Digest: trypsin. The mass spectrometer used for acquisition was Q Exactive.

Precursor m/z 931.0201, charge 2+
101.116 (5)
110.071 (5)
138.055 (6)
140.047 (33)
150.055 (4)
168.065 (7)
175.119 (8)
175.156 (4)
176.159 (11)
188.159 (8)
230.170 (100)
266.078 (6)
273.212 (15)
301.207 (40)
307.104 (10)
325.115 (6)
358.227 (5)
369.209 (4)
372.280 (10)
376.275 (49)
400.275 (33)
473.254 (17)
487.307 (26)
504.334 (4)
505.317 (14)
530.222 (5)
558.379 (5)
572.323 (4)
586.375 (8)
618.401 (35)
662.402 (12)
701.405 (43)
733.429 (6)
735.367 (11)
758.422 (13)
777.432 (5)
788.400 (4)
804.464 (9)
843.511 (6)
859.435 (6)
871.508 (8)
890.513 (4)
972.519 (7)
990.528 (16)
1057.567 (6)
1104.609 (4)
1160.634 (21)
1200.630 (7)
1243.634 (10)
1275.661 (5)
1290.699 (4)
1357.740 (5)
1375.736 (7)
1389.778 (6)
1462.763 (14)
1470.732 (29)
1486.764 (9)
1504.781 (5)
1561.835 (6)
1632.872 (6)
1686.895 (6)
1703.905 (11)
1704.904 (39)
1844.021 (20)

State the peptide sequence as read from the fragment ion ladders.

Neutral mass 1860.026 Da (precursor m/z 931.0201, 2+).

y fragments, read from the C-terminus, starting with one water and one proton (19.018):
y1 376.275: +357.257 = K(+229.16)
y2 505.317: +129.042 = E
y3 618.401: +113.084 = L/I
y4 733.429: +115.028 = D
y5 804.464: +71.035 = A
y ion 990.528: +186.064 = a gap consistent with W, or A + D, or E + G
y ion 1160.634: +170.106 = a gap consistent with A + V, or G + L/I
y ion 1275.661: +115.027 = D
Whole peptide (MH+) minus the last y ion: 585.37 = an open gap

From a start of one proton (1.007), the b ions read from the N-terminal end:
b1 301.207: +300.200 = A with the terminal +229.16
b2 400.275: +99.068 = V
b3 487.307: +87.032 = S
b4 586.375: +99.068 = V
b5 701.405: +115.030 = D
b6 758.422: +57.017 = G
b7 871.508: +113.086 = L/I
b9 1057.567: +186.059 = a gap consistent with A + D, or E + G
b ion 1243.634: +186.067 = a gap consistent with W, or A + D, or E + G
Last b ion to MH+ minus water: 599.39 = an open gap

These steps get as far as (+229.16)-AVSVDGL[186.059]ADLEK(+229.16), leaving the gaps open. Any L could be I.

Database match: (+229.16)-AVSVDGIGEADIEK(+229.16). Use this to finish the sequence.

The gap of 186.059 is GE, calculated 186.064.
Whole peptide: calculated 1860.025 Da, measured 1860.026.

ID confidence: near certain, 99%
Annotation: cleaved tag (230.170); y1 (376.275); b5 (701.405); b1 (301.207); y3 (618.401); b2 (400.275); b3 (487.307); y9 (1160.634); y7 (990.528); a1 (273.212); y2 (505.317); b6 (758.422); b11 (1243.634); a2 (372.280); y5 (804.464); b7 (871.508); b4 (586.375); y7-H2O (972.519); y4 (733.429); b9 (1057.567); a7 (843.511); y10 (1275.661); a4 (558.379)